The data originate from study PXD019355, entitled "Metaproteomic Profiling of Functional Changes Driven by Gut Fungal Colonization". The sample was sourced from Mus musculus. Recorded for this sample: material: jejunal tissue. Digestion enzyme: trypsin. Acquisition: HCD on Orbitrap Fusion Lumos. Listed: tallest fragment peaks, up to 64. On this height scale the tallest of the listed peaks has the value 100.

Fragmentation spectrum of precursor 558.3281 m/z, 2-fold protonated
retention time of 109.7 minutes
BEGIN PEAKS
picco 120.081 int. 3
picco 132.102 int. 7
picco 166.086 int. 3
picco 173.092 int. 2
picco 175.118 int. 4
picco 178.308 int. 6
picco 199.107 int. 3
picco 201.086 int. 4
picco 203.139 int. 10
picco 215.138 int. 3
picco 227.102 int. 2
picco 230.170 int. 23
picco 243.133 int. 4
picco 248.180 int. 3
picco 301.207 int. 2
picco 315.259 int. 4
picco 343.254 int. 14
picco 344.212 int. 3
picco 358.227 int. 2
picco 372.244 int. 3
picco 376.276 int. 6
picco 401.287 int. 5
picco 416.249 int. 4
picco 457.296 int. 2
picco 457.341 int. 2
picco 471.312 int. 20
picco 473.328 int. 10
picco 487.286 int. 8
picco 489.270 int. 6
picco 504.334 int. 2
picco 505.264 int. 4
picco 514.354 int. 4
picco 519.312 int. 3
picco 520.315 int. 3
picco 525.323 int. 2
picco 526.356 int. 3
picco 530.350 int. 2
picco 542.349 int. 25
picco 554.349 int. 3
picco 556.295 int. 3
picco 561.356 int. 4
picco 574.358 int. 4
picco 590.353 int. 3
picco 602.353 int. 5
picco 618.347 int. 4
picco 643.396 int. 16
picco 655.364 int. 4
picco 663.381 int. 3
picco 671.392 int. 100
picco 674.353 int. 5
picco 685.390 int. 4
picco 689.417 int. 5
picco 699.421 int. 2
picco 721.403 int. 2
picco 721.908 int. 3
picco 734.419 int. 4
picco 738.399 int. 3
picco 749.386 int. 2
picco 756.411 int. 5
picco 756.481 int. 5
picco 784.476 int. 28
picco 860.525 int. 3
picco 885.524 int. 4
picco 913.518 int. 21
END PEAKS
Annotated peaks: 132.102 is y1 | 203.139 is y2 | 343.254 is b1 | 471.312 is b2 | 542.349 is b3 | 671.392 is b4 | 784.476 is b5 | 913.518 is b6 | 556.295 is y5-H2O | 525.323 is b3-NH3 | 315.259 is a1 | 514.354 is a3 | 643.396 is a4 | 756.481 is a5 | 885.524 is a6 | 173.092 is int. AE-CO | 201.086 is int. AE | 215.138 is int. EI-CO | 243.133 is int. EI | 230.170 is whole tag
Possible sequences:
1. (+229.16)-LQAEIEAL | 99%
Mods: a TMT 6/10/11-plex tag on the N-terminus
Formula: C47[13C]4H87N10[15N]O16
Precursor error: -1.8 ppm
Bond coverage: 7 of 7
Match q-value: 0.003
Protein match: Keratin, type II cytoskeletal 8 (Krt8, P11679)
Residues: 323-330
Taxon: Mus musculus
Cleavage: one end was not made by the enzyme
Stretches of unproven order: none